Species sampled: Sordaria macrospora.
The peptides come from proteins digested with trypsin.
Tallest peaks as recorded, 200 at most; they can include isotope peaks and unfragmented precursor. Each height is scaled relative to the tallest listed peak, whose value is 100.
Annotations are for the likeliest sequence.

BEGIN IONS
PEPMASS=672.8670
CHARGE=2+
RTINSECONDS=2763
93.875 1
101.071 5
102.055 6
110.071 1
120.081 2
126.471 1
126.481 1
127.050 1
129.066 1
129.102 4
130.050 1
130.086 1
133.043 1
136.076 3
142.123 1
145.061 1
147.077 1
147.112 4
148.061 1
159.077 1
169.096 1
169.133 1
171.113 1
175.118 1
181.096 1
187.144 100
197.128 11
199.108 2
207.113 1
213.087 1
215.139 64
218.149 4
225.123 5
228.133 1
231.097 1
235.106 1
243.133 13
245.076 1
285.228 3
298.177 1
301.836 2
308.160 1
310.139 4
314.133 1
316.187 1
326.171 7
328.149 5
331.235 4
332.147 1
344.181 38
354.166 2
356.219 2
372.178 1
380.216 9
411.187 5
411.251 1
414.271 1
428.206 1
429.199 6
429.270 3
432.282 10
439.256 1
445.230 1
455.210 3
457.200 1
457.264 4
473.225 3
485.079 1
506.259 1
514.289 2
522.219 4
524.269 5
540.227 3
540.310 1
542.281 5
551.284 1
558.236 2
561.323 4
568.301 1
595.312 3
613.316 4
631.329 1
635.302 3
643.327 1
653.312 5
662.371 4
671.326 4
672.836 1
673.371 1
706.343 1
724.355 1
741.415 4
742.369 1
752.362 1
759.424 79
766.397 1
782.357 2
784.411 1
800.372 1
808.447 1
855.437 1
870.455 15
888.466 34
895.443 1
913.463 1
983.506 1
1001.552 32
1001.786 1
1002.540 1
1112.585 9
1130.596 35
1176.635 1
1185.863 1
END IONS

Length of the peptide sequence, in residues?
It has 11 residues.

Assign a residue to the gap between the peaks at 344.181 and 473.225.
The peaks are 129.044 apart, matching glutamate (E) with residue mass 129.043.

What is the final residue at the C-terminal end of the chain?
The residue is lysine (K).

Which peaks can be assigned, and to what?
102.06 imm(E), 110.07 imm(H), 120.08 imm(F), 129.10 y1-H2O, 130.09 y1-NH3, 147.11 y1, 187.14 a2, 197.13 b2-H2O, 213.09 int TE-H2O, 215.14 b2, 218.15 y2, 231.10 int TE, 316.19 a3, 326.17 b3-H2O, 331.24 y3, 344.18 b3, 445.23 a4, 455.21 b4-H2O, 473.23 b4, 542.28 int THRF, 1001.55 y8, 1112.59 y9-H2O, 1130.60 y9

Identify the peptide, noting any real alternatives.
LTEETHRFLAK (confidence 0.99)

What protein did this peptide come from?
Uncharacterized protein (SMACR_07801, A0A8S8ZNI3), residues 267 to 277.

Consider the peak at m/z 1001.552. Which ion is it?
It is y8 at m/z 1001.552: the last 8 residues (ETHRFLAK), charge 1+.

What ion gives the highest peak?
m/z 187.144 corresponds to a2, i.e. the first 2 residues (LT), charge 1+, minus CO.

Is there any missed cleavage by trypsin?
Missed after R7; count 1.